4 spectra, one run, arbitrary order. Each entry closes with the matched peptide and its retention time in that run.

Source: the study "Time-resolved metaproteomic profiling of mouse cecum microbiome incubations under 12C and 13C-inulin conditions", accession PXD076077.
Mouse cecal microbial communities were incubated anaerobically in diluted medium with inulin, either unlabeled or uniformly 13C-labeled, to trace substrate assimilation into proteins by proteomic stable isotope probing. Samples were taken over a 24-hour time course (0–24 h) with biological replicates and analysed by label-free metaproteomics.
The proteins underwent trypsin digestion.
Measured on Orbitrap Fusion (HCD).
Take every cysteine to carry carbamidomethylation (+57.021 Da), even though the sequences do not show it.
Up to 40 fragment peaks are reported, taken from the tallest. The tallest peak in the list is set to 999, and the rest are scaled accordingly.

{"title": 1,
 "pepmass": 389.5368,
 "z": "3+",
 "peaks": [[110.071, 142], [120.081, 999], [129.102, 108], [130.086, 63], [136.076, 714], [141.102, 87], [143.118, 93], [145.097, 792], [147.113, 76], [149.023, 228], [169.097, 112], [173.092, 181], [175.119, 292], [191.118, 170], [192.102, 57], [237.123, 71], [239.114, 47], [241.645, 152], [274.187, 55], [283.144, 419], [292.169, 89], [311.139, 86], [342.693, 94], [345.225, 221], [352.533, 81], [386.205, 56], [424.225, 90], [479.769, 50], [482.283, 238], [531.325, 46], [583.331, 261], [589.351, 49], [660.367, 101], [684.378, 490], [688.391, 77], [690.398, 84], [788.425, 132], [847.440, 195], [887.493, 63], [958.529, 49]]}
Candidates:
* TAFYTTHAVR	99%
Peak labels: 110.071 is imm H | 120.081 is imm F | 136.076 is imm Y | 145.097 is a2 | 173.092 is b2 | 175.119 is y1 | 239.114 is internal-TH | 241.645 is y4++ | 274.187 is y2 | 283.144 is internal-FY-CO | 292.169 is y5++ | 311.139 is internal-FY | 342.693 is y6++ | 345.225 is y3 | 424.225 is y7++ | 482.283 is y4 | 583.331 is y5 | 684.378 is y6 | 847.440 is y7
RT: 14.0 min

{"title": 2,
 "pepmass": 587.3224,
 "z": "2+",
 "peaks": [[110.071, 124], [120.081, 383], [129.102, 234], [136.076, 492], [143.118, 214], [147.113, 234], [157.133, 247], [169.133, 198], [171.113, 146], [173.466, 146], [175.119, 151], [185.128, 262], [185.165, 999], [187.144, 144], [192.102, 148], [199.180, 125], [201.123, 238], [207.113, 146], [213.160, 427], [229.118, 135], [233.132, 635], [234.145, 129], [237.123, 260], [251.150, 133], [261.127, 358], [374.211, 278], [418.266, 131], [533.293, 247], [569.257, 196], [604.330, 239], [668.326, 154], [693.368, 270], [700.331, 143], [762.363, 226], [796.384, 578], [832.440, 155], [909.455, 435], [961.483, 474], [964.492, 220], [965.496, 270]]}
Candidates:
* LVEDLAN(deam)GTIK	99%
Peak labels: 129.102 is y1-H2O | 147.113 is y1 | 185.165 is a2 | 213.160 is b2 | 418.266 is y4 | 533.293 is y5 | 604.330 is y6 | 832.440 is y8 | 961.483 is y9
RT: 31.9 min

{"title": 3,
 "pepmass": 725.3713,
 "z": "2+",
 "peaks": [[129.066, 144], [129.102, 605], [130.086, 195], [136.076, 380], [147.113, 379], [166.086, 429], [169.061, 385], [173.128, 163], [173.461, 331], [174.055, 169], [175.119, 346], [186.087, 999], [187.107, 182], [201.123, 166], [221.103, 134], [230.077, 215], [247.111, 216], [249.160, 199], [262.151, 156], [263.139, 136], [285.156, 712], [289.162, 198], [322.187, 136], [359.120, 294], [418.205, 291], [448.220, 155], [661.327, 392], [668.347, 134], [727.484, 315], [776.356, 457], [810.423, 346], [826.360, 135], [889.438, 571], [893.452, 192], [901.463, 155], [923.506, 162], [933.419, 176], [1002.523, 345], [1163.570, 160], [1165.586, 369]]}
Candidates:
* GQVYILN(deam)KDEGGR	99%
Peak labels: 136.076 is imm Y | 169.061 is b2-NH3 | 175.119 is y1 | 186.087 is b2 | 263.139 is internal-VY | 285.156 is b3 | 289.162 is y3 | 359.120 is internal-DEGG | 418.205 is y4 | 448.220 is b4 | 661.327 is y6 | 776.356 is y7 | 889.438 is y8 | 1002.523 is y9 | 1165.586 is y10
RT: 20.5 min

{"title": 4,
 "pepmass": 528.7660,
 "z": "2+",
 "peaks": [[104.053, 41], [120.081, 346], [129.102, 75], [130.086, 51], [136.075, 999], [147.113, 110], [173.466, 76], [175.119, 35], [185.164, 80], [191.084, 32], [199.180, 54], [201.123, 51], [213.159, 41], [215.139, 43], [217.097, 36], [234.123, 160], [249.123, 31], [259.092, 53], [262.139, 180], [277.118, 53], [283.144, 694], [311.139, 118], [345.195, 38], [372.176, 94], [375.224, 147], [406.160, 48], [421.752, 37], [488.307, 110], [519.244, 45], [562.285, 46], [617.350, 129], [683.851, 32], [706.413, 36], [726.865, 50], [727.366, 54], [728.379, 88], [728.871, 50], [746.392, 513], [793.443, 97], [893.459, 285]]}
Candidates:
* YFEELIDK	99%
Peak labels: 120.081 is imm F | 129.102 is y1-H2O | 130.086 is y1-NH3 | 136.075 is imm Y | 147.113 is y1 | 249.123 is internal-FE-CO | 259.092 is internal-EE | 262.139 is y2 | 277.118 is internal-FE | 283.144 is a2 | 311.139 is b2 | 372.176 is internal-EEL | 375.224 is y3 | 406.160 is internal-FEE | 488.307 is y4 | 519.244 is internal-FEEL | 617.350 is y5 | 728.379 is y6-H2O | 746.392 is y6 | 893.459 is y7
RT: 43.9 min